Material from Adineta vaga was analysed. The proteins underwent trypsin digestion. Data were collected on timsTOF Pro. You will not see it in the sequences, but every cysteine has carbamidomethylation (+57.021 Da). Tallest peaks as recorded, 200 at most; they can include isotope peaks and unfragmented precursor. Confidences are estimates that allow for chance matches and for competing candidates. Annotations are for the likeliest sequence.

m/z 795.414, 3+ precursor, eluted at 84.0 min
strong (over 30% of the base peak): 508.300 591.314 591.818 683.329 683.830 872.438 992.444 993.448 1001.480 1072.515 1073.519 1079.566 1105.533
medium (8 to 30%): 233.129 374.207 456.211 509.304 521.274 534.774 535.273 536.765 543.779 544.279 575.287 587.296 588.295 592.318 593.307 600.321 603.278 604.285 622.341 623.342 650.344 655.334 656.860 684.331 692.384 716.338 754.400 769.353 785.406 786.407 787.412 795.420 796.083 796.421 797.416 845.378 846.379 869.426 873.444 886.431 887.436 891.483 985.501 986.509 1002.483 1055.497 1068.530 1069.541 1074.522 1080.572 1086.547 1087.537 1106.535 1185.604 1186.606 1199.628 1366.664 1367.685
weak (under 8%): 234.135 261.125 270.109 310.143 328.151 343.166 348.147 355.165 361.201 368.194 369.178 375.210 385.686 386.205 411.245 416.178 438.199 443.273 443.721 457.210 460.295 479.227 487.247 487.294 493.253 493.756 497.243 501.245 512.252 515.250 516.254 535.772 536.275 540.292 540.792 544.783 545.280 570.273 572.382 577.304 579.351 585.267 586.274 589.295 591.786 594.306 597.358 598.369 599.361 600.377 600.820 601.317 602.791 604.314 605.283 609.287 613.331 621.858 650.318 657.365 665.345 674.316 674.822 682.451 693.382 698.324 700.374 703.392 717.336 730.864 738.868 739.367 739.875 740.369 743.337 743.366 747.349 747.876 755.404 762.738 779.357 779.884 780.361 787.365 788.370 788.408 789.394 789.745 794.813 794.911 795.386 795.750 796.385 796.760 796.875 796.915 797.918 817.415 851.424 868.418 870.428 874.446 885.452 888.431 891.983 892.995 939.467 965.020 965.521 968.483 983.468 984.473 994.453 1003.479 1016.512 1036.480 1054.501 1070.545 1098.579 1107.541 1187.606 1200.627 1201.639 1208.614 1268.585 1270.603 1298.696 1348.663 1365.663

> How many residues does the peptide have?
21 residues long.

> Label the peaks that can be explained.
872.438 y7, 1072.515 y9, 1001.480 y8, 1073.519 y9 iso1, 508.300 y4, 785.406 y6, 1002.483 y8 iso1, 873.444 y7 iso1, 622.341 y5, 603.278 b5, 1086.547 b10, 796.421 precursor(3+) iso3, 1185.604 y10, 886.431 b8, 786.407 y6 iso1, 795.420 precursor(3+), 985.501 b9, 1186.606 y10 iso1, 1069.541 b10-H2O iso1, 1068.530 b10-H2O, 1199.628 b11, 887.436 b8 iso1, 509.304 y4 iso1, 575.287 a5, 796.083 precursor(3+) iso2, 536.765 y9(2+), 1074.522 y9 iso2, 1055.497 y9-NH3, 769.353 b7-H2O, 623.342 y5 iso1, 593.307 y10(2+), 891.483 y16(2+), 787.412 y6 iso2, 986.509 b9 iso1, 456.211 b4, 604.285 b5 iso1, 1187.606 y10 iso2, 795.750 precursor(3+) iso1, 1003.479 y8 iso2, 1070.545 b10-H2O iso2, 501.245 y8(2+), 868.418 b8-H2O, 965.521 y17(2+) iso1, 411.245 y3, 787.365 b7, 965.020 y17(2+), 968.483 b9-NH3, 700.374 y12(2+), 1054.501 y9-H2O, 983.468 y8-H2O, 1298.696 y11, 891.983 y16(2+) iso1, 597.358 PSVVTL internal, 1201.639 b11 iso2, 310.143 b3-H2O, 874.446 y7 iso2, 789.745 precursor-NH3(3+), 1200.627 b11 iso1, 605.283 b5 iso2, 585.267 b5-H2O, 328.151 b3, 438.199 b4-H2O, 457.210 b4 iso1, 984.473 y8-H2O iso1

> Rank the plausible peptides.
1. TPEQFPSVVTLLAESYNPHVR, probability 0.90
2. PTEQFPSVVTLLAESYNPHVR, probability 0.10
The order of two neighbouring residues is in doubt.
Likely also present: LLPYIFEEPEWR, charge 2, m/z 796.41; its peaks: 361.201 y2, 487.294 b4, 587.296 y4, 600.377 b5, 716.338 y5, 845.378 y6, 992.444 y7, 1105.533 y8